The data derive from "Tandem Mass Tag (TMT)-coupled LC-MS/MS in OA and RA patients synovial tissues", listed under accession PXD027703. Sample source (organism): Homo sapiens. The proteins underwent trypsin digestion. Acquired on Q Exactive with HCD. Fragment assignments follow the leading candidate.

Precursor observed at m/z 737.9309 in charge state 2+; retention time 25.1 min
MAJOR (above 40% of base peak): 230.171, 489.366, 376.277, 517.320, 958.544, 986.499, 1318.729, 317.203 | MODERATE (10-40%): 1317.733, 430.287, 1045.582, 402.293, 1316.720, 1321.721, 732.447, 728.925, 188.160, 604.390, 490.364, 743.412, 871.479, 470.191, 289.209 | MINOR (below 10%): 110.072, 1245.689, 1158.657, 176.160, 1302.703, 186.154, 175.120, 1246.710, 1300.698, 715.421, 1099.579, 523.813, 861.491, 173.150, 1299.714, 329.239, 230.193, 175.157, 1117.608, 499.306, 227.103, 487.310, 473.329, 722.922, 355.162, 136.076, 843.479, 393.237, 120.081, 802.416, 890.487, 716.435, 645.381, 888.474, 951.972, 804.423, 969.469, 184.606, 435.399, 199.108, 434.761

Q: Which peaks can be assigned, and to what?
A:
- y1, 376.28
- y2, 489.37
- y3, 604.39
- y4, 732.45
- y5, 861.49
- y6, 958.54
- y7, 1045.58
- y8, 1158.66
- b1, 317.20
- b2, 430.29
- b3, 517.32
- b5, 743.41
- b6, 871.48
- b7, 986.50
- b8, 1099.58
- y4-NH3, 715.42
- y5-H2O, 843.48
- b3-H2O, 499.31
- b7-NH3, 969.47
- a1, 289.21
- a2, 402.29
- p-H2O^2+, 728.93
- internal PE-CO, 199.11
- internal PE, 227.10
- internal PEQ, 355.16
- internal PEQD, 470.19
- tag ion, 230.17

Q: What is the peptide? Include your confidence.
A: [TMT6plex]-SLSPEQDIK[TMT6plex] (prob. 99%)

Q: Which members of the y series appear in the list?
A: y1, y2, y3, y4, y5, y6, y7 and y8.